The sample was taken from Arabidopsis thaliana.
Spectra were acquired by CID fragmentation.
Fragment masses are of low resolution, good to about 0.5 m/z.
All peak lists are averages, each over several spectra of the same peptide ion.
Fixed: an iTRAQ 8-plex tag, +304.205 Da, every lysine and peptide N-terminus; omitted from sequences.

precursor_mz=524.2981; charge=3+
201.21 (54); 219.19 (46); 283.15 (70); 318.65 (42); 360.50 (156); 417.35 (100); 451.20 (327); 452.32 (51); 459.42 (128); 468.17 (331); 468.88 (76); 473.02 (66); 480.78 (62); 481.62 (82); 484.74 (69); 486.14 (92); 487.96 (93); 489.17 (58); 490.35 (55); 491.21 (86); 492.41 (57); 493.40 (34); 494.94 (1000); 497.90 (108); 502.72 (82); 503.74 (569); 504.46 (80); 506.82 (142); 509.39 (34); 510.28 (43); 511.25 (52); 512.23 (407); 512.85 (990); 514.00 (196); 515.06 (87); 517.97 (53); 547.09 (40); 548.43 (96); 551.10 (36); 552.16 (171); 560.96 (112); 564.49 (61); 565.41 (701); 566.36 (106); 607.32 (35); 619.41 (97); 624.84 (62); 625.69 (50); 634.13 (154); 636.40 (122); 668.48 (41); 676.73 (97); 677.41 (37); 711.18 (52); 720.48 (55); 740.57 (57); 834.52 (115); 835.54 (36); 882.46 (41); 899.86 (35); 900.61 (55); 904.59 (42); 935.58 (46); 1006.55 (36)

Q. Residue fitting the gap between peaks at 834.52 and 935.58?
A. The observed gap, 101.06, agrees with the residue mass of threonine (T), 101.05.

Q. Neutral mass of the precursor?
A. It is 1569.872 Da, since (m/z − 1.00728) × 3 gives that value.

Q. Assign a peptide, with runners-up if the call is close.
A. WQTNTANK
Certainty: 0.99
Also possible: none

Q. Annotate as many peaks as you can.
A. 451.20 y1, 565.41 y2, 636.40 y3, 491.21 b1, 619.41 b2, 720.48 b3, 834.52 b4, 935.58 b5, 468.17 b5++, 1006.55 b6, 503.74 b6++, 560.96 b7++, 548.43 y2-NH3, 417.35 y5-H2O++, 459.42 b5-H2O++, 494.94 b6-H2O++, 452.32 y1 isotope, 566.36 y2 isotope, 835.54 b4 isotope

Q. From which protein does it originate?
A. EP1-like glycoprotein 1 (At1g78820, Q9ZVA1), residues 128 to 135 (shared; other genes: 3).

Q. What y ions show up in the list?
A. y1, y2 and y3.